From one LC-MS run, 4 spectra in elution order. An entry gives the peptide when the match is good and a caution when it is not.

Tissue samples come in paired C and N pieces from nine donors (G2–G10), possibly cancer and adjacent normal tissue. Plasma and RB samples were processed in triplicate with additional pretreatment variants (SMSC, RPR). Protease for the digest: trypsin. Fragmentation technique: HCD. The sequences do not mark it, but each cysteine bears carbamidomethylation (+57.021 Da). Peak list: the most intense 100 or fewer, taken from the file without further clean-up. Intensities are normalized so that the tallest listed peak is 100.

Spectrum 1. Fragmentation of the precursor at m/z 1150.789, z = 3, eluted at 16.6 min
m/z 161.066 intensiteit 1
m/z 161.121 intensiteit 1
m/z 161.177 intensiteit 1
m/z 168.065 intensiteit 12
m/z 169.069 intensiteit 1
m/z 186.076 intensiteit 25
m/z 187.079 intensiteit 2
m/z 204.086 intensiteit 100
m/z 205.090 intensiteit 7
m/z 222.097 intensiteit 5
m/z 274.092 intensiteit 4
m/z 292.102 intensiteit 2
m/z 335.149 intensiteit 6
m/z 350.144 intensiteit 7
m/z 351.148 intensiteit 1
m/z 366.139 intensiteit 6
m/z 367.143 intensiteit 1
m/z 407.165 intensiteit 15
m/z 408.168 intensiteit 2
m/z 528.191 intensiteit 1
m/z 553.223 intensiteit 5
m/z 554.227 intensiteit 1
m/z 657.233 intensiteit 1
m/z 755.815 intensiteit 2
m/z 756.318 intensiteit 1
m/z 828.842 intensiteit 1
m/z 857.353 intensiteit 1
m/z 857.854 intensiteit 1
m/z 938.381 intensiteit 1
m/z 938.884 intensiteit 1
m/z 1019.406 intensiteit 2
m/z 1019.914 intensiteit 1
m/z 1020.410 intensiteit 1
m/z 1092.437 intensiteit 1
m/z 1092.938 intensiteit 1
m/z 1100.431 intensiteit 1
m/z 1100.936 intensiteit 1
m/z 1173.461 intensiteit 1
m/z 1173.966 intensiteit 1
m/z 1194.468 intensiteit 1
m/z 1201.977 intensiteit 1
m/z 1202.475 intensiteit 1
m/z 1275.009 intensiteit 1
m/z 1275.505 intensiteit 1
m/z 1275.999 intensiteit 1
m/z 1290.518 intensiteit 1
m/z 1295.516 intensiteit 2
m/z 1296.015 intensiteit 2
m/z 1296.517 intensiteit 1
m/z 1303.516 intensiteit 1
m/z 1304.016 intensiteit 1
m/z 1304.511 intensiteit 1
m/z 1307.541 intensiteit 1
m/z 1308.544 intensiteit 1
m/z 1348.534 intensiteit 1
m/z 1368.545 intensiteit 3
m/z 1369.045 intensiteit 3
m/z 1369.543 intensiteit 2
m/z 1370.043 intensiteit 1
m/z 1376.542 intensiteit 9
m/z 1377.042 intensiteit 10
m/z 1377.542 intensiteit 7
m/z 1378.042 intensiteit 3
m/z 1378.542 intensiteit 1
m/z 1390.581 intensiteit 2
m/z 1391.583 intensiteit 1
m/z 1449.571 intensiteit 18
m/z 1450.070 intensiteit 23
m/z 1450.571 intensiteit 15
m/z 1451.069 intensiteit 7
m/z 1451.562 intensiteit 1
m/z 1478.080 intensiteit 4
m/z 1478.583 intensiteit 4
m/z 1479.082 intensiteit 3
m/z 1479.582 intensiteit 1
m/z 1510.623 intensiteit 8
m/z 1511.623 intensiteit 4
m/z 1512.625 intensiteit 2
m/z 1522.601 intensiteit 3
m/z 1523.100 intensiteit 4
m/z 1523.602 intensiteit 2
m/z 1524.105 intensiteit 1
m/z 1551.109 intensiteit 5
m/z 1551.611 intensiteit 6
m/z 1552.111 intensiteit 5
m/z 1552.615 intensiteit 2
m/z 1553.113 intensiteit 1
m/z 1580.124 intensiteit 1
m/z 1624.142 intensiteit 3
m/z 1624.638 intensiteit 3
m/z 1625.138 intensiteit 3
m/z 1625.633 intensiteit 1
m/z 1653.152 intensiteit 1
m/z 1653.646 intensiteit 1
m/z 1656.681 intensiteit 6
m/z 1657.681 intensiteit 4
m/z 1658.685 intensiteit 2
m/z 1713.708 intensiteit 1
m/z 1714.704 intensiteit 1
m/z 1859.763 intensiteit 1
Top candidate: no peptide assigned
Neutral mass: 3449.345 Da

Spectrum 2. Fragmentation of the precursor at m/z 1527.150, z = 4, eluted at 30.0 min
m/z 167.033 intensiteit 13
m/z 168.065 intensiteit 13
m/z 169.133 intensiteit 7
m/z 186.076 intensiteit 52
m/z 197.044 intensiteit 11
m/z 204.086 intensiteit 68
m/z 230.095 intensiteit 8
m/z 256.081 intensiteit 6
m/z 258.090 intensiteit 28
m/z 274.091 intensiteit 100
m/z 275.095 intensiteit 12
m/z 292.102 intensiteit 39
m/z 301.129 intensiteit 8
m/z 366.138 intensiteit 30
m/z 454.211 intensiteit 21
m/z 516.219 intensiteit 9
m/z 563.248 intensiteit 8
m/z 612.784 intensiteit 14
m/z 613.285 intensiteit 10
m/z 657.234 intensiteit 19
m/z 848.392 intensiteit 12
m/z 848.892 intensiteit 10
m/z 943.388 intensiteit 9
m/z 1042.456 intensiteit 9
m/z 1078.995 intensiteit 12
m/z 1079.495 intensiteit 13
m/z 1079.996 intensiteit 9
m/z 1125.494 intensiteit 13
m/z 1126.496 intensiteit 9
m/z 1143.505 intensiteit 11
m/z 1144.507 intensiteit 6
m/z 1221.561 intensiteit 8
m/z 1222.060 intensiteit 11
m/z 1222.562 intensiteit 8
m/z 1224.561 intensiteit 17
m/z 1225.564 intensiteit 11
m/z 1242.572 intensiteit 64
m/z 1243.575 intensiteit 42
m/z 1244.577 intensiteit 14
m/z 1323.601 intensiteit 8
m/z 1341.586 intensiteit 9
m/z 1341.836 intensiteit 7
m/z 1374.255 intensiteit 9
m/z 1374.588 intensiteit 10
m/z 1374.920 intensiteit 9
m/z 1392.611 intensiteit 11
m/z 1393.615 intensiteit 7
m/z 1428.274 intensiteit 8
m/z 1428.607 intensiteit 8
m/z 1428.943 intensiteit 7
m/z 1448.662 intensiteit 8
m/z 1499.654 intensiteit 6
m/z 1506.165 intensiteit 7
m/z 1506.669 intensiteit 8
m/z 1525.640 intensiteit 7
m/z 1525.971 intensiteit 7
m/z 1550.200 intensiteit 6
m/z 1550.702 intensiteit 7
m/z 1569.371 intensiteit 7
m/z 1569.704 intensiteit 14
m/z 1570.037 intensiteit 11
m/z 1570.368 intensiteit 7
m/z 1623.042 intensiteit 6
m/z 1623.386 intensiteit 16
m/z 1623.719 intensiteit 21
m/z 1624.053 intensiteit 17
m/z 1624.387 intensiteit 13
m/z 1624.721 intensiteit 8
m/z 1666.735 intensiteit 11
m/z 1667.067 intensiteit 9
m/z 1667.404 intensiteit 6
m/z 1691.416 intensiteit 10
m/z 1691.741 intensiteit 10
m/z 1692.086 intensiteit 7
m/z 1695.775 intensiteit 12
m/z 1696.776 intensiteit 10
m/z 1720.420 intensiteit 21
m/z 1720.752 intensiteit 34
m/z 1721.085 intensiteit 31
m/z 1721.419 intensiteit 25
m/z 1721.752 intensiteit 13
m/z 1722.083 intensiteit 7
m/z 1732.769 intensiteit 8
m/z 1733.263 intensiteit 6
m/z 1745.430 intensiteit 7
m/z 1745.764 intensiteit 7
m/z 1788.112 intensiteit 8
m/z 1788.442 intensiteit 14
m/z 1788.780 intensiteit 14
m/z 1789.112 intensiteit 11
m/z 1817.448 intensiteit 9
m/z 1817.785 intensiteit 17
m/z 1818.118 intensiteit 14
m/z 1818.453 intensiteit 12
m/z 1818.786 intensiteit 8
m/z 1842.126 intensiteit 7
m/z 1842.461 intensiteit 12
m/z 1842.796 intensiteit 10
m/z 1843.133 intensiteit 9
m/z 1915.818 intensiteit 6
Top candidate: not identified
Neutral mass: 6104.571 Da

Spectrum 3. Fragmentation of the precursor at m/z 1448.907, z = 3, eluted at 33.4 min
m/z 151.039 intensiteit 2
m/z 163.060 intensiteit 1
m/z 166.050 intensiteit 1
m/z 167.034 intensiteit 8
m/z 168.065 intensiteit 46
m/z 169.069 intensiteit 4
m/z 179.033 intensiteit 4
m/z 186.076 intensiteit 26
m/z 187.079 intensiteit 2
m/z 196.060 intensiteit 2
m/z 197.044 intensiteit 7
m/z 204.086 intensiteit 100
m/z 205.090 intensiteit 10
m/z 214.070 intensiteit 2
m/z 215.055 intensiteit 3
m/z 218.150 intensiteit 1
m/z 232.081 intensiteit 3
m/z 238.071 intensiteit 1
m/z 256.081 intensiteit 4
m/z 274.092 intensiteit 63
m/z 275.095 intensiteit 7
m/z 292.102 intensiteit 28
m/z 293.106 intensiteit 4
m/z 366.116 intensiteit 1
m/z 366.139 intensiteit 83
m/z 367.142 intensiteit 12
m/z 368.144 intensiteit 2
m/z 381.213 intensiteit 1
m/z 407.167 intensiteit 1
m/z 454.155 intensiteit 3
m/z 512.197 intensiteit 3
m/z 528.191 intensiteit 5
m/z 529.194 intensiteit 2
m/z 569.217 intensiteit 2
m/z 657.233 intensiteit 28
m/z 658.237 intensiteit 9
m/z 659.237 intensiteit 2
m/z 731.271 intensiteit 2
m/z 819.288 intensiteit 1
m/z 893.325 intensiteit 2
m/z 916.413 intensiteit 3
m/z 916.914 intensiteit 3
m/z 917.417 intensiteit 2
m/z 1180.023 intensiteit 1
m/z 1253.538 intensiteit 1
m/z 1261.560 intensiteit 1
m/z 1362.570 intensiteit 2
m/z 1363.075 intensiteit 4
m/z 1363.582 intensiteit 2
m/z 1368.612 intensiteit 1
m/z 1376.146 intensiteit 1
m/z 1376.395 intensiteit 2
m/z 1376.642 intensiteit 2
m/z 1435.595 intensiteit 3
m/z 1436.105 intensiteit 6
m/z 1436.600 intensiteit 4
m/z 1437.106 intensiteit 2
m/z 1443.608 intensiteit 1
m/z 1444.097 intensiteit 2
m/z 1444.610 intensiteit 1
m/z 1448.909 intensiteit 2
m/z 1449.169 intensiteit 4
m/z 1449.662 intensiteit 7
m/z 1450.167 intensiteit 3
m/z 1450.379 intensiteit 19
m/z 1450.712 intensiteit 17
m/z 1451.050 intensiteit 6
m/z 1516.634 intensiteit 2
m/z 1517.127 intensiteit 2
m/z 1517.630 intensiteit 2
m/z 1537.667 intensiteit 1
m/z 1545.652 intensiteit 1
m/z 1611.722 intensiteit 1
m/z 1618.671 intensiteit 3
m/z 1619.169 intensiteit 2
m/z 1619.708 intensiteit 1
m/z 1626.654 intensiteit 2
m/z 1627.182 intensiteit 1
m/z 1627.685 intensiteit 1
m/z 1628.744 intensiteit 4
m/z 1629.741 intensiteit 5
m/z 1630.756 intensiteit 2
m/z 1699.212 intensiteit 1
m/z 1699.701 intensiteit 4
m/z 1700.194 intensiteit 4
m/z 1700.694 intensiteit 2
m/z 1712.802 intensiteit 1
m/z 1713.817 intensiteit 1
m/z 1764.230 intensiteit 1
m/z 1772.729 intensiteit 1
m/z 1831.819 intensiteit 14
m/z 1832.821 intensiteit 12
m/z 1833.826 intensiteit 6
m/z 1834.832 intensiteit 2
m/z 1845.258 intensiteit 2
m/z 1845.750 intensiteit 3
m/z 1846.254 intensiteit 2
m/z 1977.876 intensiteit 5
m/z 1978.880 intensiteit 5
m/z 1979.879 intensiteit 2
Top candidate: no peptide assigned
Neutral mass: 4343.699 Da

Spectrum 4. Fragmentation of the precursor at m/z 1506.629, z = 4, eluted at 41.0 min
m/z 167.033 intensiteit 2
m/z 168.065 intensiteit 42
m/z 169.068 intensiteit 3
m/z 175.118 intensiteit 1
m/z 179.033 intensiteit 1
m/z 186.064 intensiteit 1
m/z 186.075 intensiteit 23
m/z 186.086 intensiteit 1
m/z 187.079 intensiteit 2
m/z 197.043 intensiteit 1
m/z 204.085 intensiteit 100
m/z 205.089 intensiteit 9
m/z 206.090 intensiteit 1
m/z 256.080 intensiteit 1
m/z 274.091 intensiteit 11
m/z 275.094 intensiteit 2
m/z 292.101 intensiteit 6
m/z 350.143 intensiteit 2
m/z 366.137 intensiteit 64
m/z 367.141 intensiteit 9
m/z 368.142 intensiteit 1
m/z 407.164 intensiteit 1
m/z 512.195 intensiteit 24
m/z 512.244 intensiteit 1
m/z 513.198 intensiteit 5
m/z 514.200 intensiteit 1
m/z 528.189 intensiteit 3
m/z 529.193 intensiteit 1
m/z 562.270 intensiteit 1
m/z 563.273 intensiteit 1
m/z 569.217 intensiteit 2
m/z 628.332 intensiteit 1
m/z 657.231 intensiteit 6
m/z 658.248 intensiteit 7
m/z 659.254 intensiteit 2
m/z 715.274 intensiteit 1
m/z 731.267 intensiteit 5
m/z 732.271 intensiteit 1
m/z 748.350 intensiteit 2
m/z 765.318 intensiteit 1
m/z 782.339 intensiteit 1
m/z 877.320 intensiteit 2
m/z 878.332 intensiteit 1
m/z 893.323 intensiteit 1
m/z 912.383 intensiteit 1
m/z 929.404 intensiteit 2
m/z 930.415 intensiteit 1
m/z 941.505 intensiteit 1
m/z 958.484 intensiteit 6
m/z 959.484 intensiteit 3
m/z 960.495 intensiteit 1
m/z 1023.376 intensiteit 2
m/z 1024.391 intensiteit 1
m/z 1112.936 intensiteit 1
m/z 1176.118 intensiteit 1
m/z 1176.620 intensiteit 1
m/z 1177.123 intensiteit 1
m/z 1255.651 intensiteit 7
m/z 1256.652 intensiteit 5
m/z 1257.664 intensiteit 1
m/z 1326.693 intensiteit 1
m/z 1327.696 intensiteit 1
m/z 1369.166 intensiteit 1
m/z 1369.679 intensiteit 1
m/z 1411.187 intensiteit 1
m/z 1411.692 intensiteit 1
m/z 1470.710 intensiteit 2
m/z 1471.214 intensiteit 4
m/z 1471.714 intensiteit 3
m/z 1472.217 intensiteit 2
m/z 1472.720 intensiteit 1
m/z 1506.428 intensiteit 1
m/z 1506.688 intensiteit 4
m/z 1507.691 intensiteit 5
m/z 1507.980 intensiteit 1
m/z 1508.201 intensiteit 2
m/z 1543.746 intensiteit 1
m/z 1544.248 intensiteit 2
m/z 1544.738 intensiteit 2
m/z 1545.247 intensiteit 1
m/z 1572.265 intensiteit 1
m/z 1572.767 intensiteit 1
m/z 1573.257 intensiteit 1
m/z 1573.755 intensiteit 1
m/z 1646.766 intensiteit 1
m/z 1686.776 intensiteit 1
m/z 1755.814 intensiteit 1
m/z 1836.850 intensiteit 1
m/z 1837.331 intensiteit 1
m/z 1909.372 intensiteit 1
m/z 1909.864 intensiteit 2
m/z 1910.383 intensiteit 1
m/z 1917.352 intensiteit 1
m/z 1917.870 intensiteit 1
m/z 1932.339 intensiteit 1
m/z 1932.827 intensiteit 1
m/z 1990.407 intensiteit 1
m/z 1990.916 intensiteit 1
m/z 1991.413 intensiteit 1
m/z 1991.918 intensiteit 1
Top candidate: NPNNDQVFPN[Glycan:HexNAc7Hex7Fuc1NeuAc2]GTLAPSIPIWGGSWR via the M+2 peak
P(correct): 90%
Competing matches: nothing close
Modified residues: an N-glycan of composition HexNAc7Hex7Fuc1NeuAc2 on N10 | Matched intensity: 82% | Neutral mass: 6022.487 Da (M+2 peak)
Peak assignments:
168.065,HexNAc-2H2O
169.068,HexNAc-2H2O M+1
186.075,HexNAc-H2O
187.079,HexNAc-H2O M+1
204.085,HexNAc
205.089,HexNAc M+1
206.090,HexNAc M+2
274.091,NeuAc-H2O
275.094,NeuAc-H2O M+1
292.101,NeuAc
366.137,HexHexNAc
367.141,HexHexNAc M+1
368.142,HexHexNAc M+2
512.195,HexHexNAcFuc
513.198,HexHexNAcFuc M+1
514.200,HexHexNAcFuc M+2
528.189,Hex2HexNAc
529.193,Hex2HexNAc M+1
562.270,y5
563.273,y5 M+1
657.231,HexHexNAcNeuAc
748.350,y6
929.404,b8
930.415,b8 M+1
958.484,y8
959.484,y8 M+1
960.495,y8 M+2
1255.651,y11
1256.652,y11 M+1
1257.664,y11 M+2
1326.693,y12
1327.696,y12 M+1
1470.710,Y1 2+
1471.214,Y1 2+ M+1
1471.714,Y1 2+ M+2
1472.217,Y1 2+ M+3
1543.746,Y1+Fuc 2+
1544.248,Y1+Fuc 2+ M+1
1544.738,Y1+Fuc 2+ M+2
1545.247,Y1+Fuc 2+ M+3